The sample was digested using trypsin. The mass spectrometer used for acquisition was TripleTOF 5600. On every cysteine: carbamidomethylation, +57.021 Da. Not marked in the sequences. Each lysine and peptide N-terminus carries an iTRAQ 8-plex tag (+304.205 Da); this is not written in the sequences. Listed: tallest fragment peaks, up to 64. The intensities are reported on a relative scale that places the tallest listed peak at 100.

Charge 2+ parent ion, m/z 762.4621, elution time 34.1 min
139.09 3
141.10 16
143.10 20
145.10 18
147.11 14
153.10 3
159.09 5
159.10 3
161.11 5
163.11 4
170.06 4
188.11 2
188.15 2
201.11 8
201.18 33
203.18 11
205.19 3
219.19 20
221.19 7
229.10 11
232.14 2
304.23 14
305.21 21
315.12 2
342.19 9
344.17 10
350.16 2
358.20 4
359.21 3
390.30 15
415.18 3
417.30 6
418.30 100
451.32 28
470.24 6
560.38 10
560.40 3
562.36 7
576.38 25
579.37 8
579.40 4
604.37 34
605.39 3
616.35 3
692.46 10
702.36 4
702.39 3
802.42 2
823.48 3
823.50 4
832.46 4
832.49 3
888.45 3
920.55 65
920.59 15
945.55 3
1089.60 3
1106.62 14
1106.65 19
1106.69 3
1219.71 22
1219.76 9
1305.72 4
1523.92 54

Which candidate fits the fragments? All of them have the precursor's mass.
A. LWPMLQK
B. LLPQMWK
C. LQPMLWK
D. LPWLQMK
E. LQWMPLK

Option A. Matches (b and y ions) = 10 for A, 3 for B, 3 for C, 4 for D and 3 for E.

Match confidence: 99%
Annotated peaks: 159.09 [imm. W], 201.11 [PM-CO internal], 229.10 [PM internal], 305.21 [whole tag], 390.30 [a1], 415.18 [WPM internal], 418.30 [b1], 451.32 [y1], 470.24 [PMLQ internal], 562.36 [y2-NH3], 576.38 [a2], 579.37 [y2], 604.37 [b2], 692.46 [y3], 823.50 [y4], 832.46 [b4], 920.55 [y5], 945.55 [b5], 1089.60 [y6-NH3], 1106.62 [y6], 1523.92 [precursor]